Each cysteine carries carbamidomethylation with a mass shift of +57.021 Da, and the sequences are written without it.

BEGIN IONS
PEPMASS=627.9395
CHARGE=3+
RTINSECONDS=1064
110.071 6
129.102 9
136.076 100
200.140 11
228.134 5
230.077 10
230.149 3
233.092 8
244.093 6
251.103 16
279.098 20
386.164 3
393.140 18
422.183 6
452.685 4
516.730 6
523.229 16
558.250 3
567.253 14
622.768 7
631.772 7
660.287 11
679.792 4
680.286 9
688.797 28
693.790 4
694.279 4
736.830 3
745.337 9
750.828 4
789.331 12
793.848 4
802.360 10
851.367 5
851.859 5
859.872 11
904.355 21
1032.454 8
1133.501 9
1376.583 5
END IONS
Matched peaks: y3 +CSR 422.183, y4 +T 523.229, y5 +H 660.287, y6 +E 789.331, y7 +D 904.355, y7++ 452.685, y8 +K 1032.454, y8++ 516.730, y9 +T 1133.501, y9++ 567.253, y10++ +E 631.772, y11 +N 1376.583, y11++ 688.797, y12++ +I 745.337, y13++ +N 802.360, y14++ +D 859.872, b2 +YD 279.098, b3 +N 393.140, y6-H2O++ 386.164, y9-H2O++ 558.250, y10-H2O++ 622.768, y11-H2O++ 679.792, y12-NH3++ 736.830, y13-NH3++ 793.848, y14-NH3++ 851.367, a2 251.103, internal NI-CO 200.140, internal NI 228.134, internal DN 230.077, internal TK 230.149, internal NE 244.093, immonium H 110.071, immonium Y 136.076
Best candidate: YDNINETKDEHTCSR [near certain]
Chemical formula: C75H116N24O31S
Precursor mass error: +0.4 ppm
Backbone bonds with an ion: 12 of 14
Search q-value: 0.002
Source protein: Serine-repeat antigen protein 6 (SERA6, Q9TY96)
Location: 970-984
Protein's organism: Plasmodium falciparum

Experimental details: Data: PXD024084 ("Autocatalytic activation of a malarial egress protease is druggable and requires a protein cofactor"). The specimen is from Plasmodium falciparum 3D7. Sample details: material: schizonts (in human erythrocytes); extract: anti-HA immunoprecipitate, SDS-PAGE gel band; fraction: gel band A. The proteins underwent trypsin digestion. Run on Orbitrap Fusion Lumos, fragmented with HCD.